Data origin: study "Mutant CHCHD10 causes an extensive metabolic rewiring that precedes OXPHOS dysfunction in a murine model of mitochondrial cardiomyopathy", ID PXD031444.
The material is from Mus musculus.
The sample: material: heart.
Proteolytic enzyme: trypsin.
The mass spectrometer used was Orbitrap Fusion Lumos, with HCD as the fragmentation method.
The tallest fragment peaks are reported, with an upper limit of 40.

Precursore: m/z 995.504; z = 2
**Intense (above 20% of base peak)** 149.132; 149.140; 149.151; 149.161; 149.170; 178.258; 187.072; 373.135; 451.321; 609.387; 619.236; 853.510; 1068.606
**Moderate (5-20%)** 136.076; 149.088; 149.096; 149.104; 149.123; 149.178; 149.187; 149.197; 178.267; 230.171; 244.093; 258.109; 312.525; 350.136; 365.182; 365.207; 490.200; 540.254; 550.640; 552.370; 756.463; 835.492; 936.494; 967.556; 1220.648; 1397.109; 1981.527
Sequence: DAGEYTITATNPFGTK[TMTpro] (prob. 0.90)
PTMs: a TMTpro tag on K16
Chemical formula: C82[13C]7H137N19[15N]2O30
Monoisotopic mass: 1989.0016 Da
Intensity explained: 41%
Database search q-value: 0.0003
Protein match: Titin (Ttn, A2ASS6)
Position in protein: 22235-22250
Organism: Mus musculus
Order not shown by the fragments: D1-A2, Y5-A9
Assigned peaks: y5 = 853.510, y3 = 609.387, y1 = 451.321, b6-H2O = 619.236, b2 = 187.072, y7 = 1068.606, b4 = 373.135, y2 = 552.370, y4 = 756.463, internal-GEY = 350.136, b3 = 244.093, internal-AGE = 258.109, y6 = 967.556, y5-H2O = 835.492, imm(Y) = 136.076